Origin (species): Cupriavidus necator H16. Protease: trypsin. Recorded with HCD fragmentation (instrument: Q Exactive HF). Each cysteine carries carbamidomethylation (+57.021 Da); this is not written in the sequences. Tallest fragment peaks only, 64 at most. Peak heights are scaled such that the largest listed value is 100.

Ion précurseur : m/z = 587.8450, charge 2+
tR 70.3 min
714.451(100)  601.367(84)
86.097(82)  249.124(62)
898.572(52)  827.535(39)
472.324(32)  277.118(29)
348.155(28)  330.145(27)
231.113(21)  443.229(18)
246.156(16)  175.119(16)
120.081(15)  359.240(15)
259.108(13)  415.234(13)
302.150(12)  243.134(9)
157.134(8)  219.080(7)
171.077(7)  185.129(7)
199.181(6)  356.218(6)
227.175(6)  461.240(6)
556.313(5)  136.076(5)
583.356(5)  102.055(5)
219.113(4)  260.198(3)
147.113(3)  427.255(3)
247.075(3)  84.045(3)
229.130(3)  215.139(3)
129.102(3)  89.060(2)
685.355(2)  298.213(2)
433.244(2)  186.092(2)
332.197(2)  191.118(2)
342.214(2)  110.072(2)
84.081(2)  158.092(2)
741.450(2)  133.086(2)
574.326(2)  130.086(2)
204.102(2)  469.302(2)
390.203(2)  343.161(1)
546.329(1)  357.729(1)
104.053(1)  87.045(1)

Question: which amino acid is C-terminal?
Residue: arginine (R).

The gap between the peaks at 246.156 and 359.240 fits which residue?
A difference of 113.084 is observed; it matches leucine or isoleucine (L/I), residue mass 113.084.

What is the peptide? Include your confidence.
1) EFALLELLAR (99%)

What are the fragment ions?
* 175.119 = y1
* 246.156 = y2
* 359.240 = y3
* 472.324 = y4
* 601.367 = y5
* 714.451 = y6
* 357.729 = y6 2+
* 827.535 = y7
* 898.572 = y8
* 277.118 = b2
* 348.155 = b3
* 461.240 = b4
* 574.326 = b5
* 158.092 = y1-NH3
* 229.130 = y2-NH3
* 342.214 = y3-NH3
* 583.356 = y5-H2O
* 259.108 = b2-H2O
* 330.145 = b3-H2O
* 443.229 = b4-H2O
* 556.313 = b5-H2O
* 685.355 = b6-H2O
* 102.055 = a1
* 249.124 = a2
* 433.244 = a4
* 546.329 = a5
* 157.134 = AL-CO internal
* 185.129 = AL internal
* 191.118 = FA-CO internal
* 199.181 = LL-CO internal
* 215.139 = LE-CO internal
* 219.113 = FA internal
* 227.175 = LL internal
* 243.134 = LE internal
* 298.213 = ALL internal
* 332.197 = FAL internal
* 356.218 = LLE internal
* 427.255 = ALLE internal
* 469.302 = LLEL internal
* 84.045 = immonium E-H2O
* 86.097 = immonium L/I
* 120.081 = immonium F

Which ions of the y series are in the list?
y1, y2, y3, y4, y5, y6, y7 and y8.

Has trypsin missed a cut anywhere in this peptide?
Missed cleavages: none.

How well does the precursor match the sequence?
The calculated m/z equals 587.8452; accordingly, the error equals -0.3 ppm.